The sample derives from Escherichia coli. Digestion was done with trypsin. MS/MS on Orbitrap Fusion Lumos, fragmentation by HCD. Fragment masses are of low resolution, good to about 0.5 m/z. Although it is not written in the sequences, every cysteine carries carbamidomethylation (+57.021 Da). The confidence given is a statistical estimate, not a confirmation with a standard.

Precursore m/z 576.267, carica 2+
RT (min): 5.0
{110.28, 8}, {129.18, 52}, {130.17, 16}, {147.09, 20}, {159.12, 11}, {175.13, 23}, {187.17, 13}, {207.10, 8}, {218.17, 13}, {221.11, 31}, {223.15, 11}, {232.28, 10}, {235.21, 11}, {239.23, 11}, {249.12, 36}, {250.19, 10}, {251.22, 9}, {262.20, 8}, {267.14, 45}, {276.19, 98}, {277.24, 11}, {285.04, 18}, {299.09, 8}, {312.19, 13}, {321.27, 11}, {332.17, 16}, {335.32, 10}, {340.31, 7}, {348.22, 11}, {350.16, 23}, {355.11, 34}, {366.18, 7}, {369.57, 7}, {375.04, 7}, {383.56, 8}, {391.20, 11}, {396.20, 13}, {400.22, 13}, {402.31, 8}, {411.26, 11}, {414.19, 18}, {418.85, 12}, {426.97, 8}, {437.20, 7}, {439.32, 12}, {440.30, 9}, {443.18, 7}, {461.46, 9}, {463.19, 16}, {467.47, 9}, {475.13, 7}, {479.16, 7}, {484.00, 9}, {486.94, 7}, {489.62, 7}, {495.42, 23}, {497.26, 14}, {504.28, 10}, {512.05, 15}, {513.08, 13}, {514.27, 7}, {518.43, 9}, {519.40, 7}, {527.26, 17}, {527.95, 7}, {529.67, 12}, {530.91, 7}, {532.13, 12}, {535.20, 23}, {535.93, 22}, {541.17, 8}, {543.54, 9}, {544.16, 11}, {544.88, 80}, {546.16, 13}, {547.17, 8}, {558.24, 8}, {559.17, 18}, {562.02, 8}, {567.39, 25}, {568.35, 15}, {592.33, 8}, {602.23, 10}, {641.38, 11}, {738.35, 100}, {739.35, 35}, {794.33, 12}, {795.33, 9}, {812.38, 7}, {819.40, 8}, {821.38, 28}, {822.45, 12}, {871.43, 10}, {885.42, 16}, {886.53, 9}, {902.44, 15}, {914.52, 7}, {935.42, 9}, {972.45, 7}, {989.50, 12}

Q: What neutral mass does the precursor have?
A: Using (m/z − 1.00728) × 2, the mass is 1150.519 Da.

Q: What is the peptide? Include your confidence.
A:
#1 EHM[Oxidation]PHIDTR [almost certain]

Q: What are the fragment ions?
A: 175.13: y1+ +R | 276.19: y2+ +T | 391.20: y3+ +D | 504.28: y4+ +I | 641.38: y5+ +H | 321.27: y5++ | 738.35: y6+ +P | 885.42: y7+ +M[Oxidation] | 443.18: y7++ | 267.14: b2+ +EH | 414.19: b3+ +M[Oxidation] | 249.12: b2-H2O+ | 396.20: b3-H2O+ | 567.39: prec-H2O++ | 739.35: y6+ isotope | 886.53: y7+ isotope

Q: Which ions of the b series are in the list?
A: b2 and b3.

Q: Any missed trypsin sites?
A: Missed cleavages: none.

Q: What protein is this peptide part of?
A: Trk system potassium uptake protein TrkA (trkA, P0AGJ0), residues 176 to 184.

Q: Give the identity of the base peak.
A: Peak at m/z 738.35, assigned y6+: the last 6 residues (PHIDTR), charge 1+.